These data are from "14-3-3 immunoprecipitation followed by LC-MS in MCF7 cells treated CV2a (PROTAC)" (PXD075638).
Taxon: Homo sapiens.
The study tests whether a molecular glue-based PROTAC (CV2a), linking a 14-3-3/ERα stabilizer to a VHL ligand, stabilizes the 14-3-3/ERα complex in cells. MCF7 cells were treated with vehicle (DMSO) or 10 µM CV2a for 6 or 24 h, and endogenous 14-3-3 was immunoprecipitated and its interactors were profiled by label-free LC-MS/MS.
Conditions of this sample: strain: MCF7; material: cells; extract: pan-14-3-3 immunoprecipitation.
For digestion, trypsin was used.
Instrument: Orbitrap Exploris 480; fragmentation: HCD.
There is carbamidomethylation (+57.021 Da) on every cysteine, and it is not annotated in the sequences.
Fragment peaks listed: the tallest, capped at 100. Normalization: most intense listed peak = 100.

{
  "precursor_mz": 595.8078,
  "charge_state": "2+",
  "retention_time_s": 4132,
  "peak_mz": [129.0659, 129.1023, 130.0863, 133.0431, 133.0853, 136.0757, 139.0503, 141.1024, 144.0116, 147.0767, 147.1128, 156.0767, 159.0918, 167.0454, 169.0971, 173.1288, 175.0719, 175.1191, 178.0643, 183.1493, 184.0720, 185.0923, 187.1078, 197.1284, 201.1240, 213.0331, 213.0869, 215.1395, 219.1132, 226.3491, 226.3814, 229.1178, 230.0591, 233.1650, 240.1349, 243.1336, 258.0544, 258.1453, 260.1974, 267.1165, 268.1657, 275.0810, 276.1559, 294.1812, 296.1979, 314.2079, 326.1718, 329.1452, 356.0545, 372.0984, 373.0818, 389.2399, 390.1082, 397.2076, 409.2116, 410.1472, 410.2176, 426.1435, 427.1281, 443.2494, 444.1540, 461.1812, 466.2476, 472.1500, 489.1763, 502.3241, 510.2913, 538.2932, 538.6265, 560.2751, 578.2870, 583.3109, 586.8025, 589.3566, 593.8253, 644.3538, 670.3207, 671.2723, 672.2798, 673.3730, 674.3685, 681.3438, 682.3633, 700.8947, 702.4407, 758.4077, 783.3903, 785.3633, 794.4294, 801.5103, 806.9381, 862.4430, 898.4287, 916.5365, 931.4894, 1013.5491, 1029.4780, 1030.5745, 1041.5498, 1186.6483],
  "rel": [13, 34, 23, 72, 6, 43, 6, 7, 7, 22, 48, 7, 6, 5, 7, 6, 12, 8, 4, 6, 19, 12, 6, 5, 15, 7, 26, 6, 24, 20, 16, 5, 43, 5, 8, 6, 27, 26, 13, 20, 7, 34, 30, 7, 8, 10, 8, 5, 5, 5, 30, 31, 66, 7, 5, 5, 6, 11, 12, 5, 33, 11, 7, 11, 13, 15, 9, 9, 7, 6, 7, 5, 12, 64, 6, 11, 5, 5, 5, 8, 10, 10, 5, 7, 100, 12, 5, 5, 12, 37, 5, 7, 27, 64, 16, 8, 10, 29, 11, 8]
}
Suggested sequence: CNDVLSLLEK (prob. 0.99)
Mods: only the fixed ones; Chemical formula: C50H87N13O18S; Theoretical neutral mass: 1189.6013 Da; Mass error: -0.2 ppm; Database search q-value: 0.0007; Source protein: 14-3-3 protein zeta/delta (YWHAZ, P63104); Location: 94-103; Organism: Homo sapiens; Precursor neutral mass: 1189.601 Da; Order not fixed by the main ion series: none
Peak annotations: 702.4407 = y6; 133.0431 = a1; 390.1082 = b3; 589.3566 = y5; 916.5365 = y8; 147.1128 = y1; 801.5103 = y7; 275.0810 = b2; 129.1023 = y1-H2O; 389.2399 = y3; 373.0818 = b3-NH3; 276.1559 = y2; 1030.5745 = y9; 258.0544 = b2-NH3; 898.4287 = b8-NH3; 258.1453 = y2-H2O; 130.0863 = y1-NH3; 502.3241 = y4; 201.1240 = internal-LS; 489.1763 = b4; 586.8025 = precursor-H2O^2; 461.1812 = a4; 472.1500 = b4-NH3; 314.2079 = internal-LSL; 296.1979 = internal-LSL-H2O; 1013.5491 = y9-NH3; 173.1288 = internal-LS-CO; 215.1395 = internal-LE-CO; 243.1336 = internal-LE; 443.2494 = internal-SLLE; 329.1452 = internal-NDV; 372.0984 = b3-H2O